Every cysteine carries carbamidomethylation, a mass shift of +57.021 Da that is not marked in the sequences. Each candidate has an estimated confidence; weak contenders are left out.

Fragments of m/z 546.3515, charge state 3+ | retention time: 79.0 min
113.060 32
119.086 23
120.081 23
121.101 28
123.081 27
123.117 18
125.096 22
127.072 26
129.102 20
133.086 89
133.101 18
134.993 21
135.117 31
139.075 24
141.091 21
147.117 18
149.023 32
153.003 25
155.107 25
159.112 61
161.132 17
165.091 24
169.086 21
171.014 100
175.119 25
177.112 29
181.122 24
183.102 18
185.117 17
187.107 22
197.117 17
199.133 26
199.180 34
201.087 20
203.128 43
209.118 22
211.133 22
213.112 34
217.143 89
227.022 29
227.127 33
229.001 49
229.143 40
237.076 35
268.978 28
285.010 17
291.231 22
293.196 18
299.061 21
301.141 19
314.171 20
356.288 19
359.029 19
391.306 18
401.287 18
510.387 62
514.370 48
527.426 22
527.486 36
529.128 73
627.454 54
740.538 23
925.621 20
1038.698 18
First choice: SVAELVLGQILLLLR 90%
Modified residues: none | Precursor mass error: +2.4 ppm | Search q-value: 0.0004 | From protein: D-3-phosphoglycerate dehydrogenase (serA, B6EKP8) | Protein positions: 111-125 | Neutral mass: 1636.033 Da | Order not fixed by the main ion series: S1-V2, A3-V6, G8-Q9
Fragment ions: y1 at 175.119; y3 at 401.287; y4 at 514.370; y5 at 627.454; y6 at 740.538; y8 at 925.621; y9 at 1038.698; b2 at 187.107; a2 at 159.112

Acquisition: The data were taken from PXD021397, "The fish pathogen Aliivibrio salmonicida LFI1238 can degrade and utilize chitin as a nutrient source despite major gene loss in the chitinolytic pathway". Source species: Aliivibrio salmonicida LFI1238. Recorded for this sample: strain: LFI1238; medium: minimal medium with 1% beta-chitin as sole carbon source; time: mid-exponential phase. The digest was prepared with trypsin. MS2 spectra: HCD, acquired on Q Exactive.